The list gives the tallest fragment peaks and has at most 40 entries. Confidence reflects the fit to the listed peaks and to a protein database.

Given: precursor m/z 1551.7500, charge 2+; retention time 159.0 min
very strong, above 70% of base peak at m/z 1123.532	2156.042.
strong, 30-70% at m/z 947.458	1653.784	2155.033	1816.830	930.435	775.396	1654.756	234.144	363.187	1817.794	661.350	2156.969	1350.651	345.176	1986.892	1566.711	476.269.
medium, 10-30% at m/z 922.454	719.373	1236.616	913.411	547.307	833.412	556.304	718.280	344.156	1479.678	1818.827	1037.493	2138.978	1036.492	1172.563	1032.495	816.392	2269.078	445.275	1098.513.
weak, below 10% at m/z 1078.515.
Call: VITNQYNNPAGLYSSENISNFNNALESK via the M+1 peak
Probability correct: 90%
Mods: none
Calculated mass: 3100.4738 Da
Bond coverage: 20 of 27
Species: Homo sapiens
Measured neutral mass: 3101.485 Da (M+1 peak)
Order not fixed by the main ion series: V1-Q5, P9-G11, S27-K28
Fragment assignments: y10+ 1123.532; y20+ iso1 2156.042; b8+ 947.458; y15+ 1653.784; y20+ 2155.033; y16+ 1816.830; b8-NH3+ 930.435; y7+ 775.396; y2+ 234.144; y3+ 363.187; y6+ 661.350; y12+ 1350.651; y3-H2O+ 345.176; y14+ 1566.711; y4+ 476.269; y8+ 922.454; b6+ 719.373; y11+ 1236.616; y5+ 547.307; b7+ 833.412; b5+ 556.304; int. TNQ 344.156; y13+ 1479.678; y9+ iso1 1037.493; y9+ 1036.492; b11+ 1172.563; b7-NH3+ 816.392; y21+ 2269.078; b10-NH3+ 1098.513

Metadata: The sample under study is from Homo sapiens. Experimental condition: material: formalin-fixed paraffin-embedded tumor tissue; clinical group: diffuse large B-cell lymphoma; mixed: patient tumor and super-SILAC cell line standard; extract: tryptic peptides, strong anion exchange fractionation. Enzyme used for proteolysis: trypsin. Acquired with HCD fragmentation.